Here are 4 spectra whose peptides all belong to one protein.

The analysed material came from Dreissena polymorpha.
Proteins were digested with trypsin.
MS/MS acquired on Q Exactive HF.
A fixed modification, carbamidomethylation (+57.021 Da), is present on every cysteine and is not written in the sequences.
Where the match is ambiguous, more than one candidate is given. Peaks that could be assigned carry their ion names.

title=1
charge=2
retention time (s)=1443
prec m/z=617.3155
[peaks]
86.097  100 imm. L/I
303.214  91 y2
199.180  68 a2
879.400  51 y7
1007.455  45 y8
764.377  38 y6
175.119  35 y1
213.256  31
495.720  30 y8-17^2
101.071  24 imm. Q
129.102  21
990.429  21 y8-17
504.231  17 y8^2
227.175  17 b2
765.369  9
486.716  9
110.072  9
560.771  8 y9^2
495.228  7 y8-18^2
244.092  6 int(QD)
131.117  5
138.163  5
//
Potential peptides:
* LLQDSQMDKR (99%)

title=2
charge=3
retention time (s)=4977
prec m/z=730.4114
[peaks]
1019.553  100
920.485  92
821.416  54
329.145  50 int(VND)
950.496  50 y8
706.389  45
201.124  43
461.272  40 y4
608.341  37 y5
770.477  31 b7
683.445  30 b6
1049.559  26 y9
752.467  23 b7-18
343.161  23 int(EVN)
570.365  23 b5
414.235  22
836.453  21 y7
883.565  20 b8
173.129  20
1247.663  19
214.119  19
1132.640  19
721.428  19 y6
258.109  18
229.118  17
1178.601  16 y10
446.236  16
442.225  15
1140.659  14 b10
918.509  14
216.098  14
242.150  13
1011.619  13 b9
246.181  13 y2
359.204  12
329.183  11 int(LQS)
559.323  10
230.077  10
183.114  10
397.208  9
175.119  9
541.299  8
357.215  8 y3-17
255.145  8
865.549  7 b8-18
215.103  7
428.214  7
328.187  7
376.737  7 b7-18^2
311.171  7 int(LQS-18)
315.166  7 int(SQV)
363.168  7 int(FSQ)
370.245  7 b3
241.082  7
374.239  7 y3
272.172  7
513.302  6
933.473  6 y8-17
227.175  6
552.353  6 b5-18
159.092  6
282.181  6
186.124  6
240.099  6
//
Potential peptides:
* KLQSLISLQEVNDLFSQVK (99%)

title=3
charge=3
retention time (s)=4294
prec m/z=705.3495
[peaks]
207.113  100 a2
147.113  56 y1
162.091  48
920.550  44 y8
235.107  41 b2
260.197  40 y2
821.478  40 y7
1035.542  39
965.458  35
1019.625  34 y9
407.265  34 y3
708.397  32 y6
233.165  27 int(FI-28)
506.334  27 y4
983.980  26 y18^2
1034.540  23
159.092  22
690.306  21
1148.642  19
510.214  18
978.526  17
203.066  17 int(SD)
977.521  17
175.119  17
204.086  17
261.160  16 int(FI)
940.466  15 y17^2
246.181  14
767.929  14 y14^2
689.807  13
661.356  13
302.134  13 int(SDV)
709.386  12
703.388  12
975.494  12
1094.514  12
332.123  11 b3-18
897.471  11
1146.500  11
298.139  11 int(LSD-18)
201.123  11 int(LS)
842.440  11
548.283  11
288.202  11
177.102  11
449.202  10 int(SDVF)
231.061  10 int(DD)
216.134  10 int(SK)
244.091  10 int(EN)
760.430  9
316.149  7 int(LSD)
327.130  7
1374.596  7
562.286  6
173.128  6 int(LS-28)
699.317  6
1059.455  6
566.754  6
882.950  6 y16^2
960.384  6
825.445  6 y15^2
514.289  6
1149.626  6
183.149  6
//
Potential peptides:
* FSDDDGENSKVVLSDVFIK (99%)

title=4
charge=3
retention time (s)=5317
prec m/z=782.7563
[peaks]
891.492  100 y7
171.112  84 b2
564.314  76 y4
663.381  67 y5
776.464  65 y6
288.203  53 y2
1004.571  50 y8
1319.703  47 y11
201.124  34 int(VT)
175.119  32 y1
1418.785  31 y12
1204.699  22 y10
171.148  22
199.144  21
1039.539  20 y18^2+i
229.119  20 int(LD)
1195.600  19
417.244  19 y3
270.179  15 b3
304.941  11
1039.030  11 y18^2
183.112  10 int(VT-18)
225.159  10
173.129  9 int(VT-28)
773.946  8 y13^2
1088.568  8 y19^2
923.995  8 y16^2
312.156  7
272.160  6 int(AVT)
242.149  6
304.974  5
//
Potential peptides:
* VAVTENGEKVDSLLDLVFELR (99%)

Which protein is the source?
Uncharacterized protein (DPMN_083583, A0A9D3YCU6).

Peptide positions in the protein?
VAVTENGEKVDSLLDLVFELR (9-29), KLQSLISLQEVNDLFSQVK (153-171), FSDDDGENSKVVLSDVFIK (233-251), LLQDSQMDKR (263-272).

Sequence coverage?
12% coverage, from 69 of 552 residues.